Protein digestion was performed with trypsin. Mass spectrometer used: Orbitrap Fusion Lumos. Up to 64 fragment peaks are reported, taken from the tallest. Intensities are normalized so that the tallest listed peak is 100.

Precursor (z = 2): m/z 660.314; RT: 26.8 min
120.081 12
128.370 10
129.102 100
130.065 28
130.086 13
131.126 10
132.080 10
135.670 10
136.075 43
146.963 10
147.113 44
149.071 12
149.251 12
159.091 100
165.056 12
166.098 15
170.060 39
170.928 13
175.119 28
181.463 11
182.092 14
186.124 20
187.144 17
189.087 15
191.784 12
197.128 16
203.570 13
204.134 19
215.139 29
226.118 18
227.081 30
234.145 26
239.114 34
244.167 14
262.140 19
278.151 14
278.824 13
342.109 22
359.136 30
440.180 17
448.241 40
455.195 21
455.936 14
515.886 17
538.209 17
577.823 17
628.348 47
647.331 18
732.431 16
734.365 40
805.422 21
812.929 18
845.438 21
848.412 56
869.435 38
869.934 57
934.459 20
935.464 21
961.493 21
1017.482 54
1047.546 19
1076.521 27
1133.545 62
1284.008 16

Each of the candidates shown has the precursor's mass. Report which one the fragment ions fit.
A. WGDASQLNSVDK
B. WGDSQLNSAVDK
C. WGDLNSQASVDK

WGDLNSQASVDK, option C. Count of matched b and y ions: 7 for A, 6 for B and 10 for C.

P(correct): 0.99
Marked peaks:
129.102 → y1-H2O
159.091 → imm W
1133.545 → y11
848.412 → y8
147.113 → y1
448.241 → y4
734.365 → y7
359.136 → b3
1076.521 → y10
961.493 → y9
262.140 → y2
647.331 → y6
130.086 → y1-NH3